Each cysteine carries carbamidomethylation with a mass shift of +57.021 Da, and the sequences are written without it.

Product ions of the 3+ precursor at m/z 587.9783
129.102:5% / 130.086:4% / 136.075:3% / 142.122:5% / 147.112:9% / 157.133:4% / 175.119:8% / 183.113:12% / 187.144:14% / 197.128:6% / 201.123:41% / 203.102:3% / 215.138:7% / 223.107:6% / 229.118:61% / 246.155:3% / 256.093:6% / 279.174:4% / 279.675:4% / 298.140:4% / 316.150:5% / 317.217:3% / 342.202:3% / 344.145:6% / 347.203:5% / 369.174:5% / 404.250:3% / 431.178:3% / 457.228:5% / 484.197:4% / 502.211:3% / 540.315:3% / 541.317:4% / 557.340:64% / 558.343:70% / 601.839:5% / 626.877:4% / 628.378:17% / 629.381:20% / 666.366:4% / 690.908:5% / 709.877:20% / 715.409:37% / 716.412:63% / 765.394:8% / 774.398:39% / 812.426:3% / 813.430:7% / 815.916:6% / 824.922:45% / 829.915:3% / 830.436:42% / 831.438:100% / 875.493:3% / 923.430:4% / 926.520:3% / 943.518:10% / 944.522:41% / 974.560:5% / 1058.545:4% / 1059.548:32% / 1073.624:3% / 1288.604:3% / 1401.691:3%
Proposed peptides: {"ITESEEVVSREVSGIK": "99%"}
Elemental formula: C74H128N20O29
Share of listed intensity explained: 20%
Backbone bonds with an ion: 11 of 15
Measured neutral mass: 1760.913 Da
Residues whose order the peaks leave open: S9-V12, G14-I15
Labelled peaks:
129.102:5% "y1-H2O" / 130.086:4% "y1-NH3" / 136.075:3% "?" / 142.122:5% "?" / 147.112:9% "y1" / 157.133:4% "?" / 175.119:8% "?" / 183.113:12% "?" / 187.144:14% "a2" / 197.128:6% "b2-H2O" / 201.123:41% "?" / 203.102:3% "?" / 215.138:7% "b2" / 223.107:6% "?" / 229.118:61% "?" / 246.155:3% "?" / 256.093:6% "?" / 279.174:4% "?" / 279.675:4% "?" / 298.140:4% "?" / 316.150:5% "?" / 317.217:3% "y3" / 342.202:3% "?" / 344.145:6% "?" / 347.203:5% "?" / 369.174:5% "?" / 404.250:3% "y4" / 431.178:3% "?" / 457.228:5% "?" / 484.197:4% "?" / 502.211:3% "?" / 540.315:3% "?" / 541.317:4% "?" / 557.340:64% "?" / 558.343:70% "?" / 601.839:5% "y11^2" / 626.877:4% "?" / 628.378:17% "?" / 629.381:20% "?" / 666.366:4% "y12^2" / 690.908:5% "?" / 709.877:20% "y13^2" / 715.409:37% "?" / 716.412:63% "?" / 765.394:8% "y14-H2O^2" / 774.398:39% "y14^2" / 812.426:3% "?" / 813.430:7% "?" / 815.916:6% "y15-H2O^2" / 824.922:45% "y15^2" / 829.915:3% "?" / 830.436:42% "?" / 831.438:100% "?" / 875.493:3% "y8" / 923.430:4% "?" / 926.520:3% "?" / 943.518:10% "?" / 944.522:41% "?" / 974.560:5% "y9" / 1058.545:4% "?" / 1059.548:32% "?" / 1073.624:3% "y10" / 1288.604:3% "?" / 1401.691:3% "?"

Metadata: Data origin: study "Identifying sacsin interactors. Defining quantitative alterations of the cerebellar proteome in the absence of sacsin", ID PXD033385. The study's record names Homo sapiens and Mus musculus. Mouse cerebellum lysed in 8 M urea, in-solution trypsin digestion, label-free nLC-ESI-MS/MS on Orbitrap Exploris 480; sacsin immunoprecipitation eluates from differentiated SH-SY5Y cells analysed on Q Exactive HF. Sample conditions: strain: C57BL/6; material: cerebellum; genotype: wild type; extract: whole tissue lysate (8 M urea); method: Orbitrap Exploris 480. The proteins were cleaved with trypsin. Ions fragmented via HCD.